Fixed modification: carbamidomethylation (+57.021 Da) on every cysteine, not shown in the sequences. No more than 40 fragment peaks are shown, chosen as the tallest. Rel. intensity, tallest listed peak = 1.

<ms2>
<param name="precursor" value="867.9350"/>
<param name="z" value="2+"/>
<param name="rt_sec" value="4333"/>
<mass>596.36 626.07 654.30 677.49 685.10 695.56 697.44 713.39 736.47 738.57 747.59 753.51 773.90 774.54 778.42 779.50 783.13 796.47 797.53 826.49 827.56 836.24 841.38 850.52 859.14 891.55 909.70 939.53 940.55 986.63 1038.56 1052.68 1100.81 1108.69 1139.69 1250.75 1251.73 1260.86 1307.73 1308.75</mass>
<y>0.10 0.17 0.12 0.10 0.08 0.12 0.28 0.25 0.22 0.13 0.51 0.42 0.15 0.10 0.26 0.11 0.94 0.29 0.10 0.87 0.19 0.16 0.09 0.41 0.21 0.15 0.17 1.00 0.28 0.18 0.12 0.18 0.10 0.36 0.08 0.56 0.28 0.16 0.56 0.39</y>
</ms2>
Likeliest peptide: AVAGEGPTLIETM(ox)TYR(+10)
Conf.: 99%
Modified residues: oxidation on M13 and a heavy SILAC label on R16
Mass error: +1.2 ppm
Explained intensity: 71%
Bonds covered: 9 of 15
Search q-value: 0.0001
From protein: Pyruvate dehydrogenase E1 component subunit alpha (pdhA, P60089)
Protein positions: 254-269
Protein's organism: Staphylococcus aureus
Order not shown by the fragments: A1-V2, G4-E5, P7-T8, M13-R16
Assigned peaks: 939.53: y7 | 783.13: y14^2 | 826.49: y6 | 1307.73: y11 | 1250.75: y10 | 747.59: y13^2 | 1308.75: y11 13C | 796.47: b9 | 1251.73: y10 13C | 697.44: y5 | 940.55: y7 13C | 778.42: b9-H2O | 859.14: precursor-H2O^2 | 827.56: y6 13C | 1052.68: y8 | 909.70: b10 | 626.07: y10^2 | 891.55: b10-H2O | 1038.56: b11 | 779.50: b9-H2O 13C | 797.53: b9 13C | 596.36: y4 | 1139.69: b12

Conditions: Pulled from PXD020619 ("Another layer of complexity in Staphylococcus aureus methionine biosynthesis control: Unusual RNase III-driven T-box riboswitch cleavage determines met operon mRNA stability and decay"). Biological source: Staphylococcus aureus subsp. aureus str. Newman. The protease here was trypsin. The spectra were recorded with CID fragmentation. Low-resolution MS/MS; allow 0.5 m/z on fragment masses.